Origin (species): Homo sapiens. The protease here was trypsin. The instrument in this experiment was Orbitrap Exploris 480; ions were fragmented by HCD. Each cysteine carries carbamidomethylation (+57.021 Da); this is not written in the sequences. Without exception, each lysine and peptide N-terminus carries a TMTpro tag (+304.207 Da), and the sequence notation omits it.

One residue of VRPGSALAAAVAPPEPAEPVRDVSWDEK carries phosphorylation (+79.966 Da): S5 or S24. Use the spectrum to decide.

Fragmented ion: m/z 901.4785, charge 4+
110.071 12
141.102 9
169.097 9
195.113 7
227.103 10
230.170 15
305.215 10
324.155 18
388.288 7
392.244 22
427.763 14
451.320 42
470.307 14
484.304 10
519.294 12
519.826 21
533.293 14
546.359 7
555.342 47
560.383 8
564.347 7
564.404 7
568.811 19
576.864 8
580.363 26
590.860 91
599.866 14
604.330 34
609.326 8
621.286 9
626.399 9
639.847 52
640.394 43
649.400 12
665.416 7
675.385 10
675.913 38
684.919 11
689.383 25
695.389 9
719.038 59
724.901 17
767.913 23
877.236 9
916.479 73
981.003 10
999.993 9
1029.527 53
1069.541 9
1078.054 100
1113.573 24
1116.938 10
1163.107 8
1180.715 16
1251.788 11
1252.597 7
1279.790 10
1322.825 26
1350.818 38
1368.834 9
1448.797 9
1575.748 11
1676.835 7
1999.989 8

What is seen for y16(3+) at 719.038, y13(2+) at 916.479 and y16(2+) at 1078.054 fits S5 and does not fit S24. The modification is assigned to S5: VRPGS[Phospho]ALAAAVAPPEPAEPVRDVSWDEK.

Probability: 99%
Ion assignments:
- 451.320: y1
- 580.363: y2
- 695.389: y3
- 767.913: y10(2+)
- 916.479: y13(2+)
- 981.003: y14(2+)
- 1029.527: y15(2+)
- 1078.054: y16(2+)
- 719.038: y16(3+)
- 1113.573: y17(2+)
- 1163.107: y18(2+)
- 560.383: b2
- 533.293: b7(2+)
- 568.811: b8(2+)
- 604.330: b9(2+)
- 639.847: b10(2+)
- 689.383: b11(2+)
- 1448.797: b12
- 724.901: b12(2+)
- 1069.541: y16-17(2+)
- 392.244: b5-98(2+)
- 427.763: b6-98(2+)
- 484.304: b7-98(2+)
- 519.826: b8-98(2+)
- 555.342: b9-98(2+)
- 1180.715: b10-98
- 590.860: b10-98(2+)
- 1279.790: b11-98
- 640.394: b11-98(2+)
- 1350.818: b12-98
- 675.913: b12-98(2+)
- 141.102: AP-28 internal
- 169.097: AP internal
- 195.113: PP internal
- 227.103: PE internal
- 324.155: PPE internal
- 621.286: PPEPAE internal
- 305.215: tag ion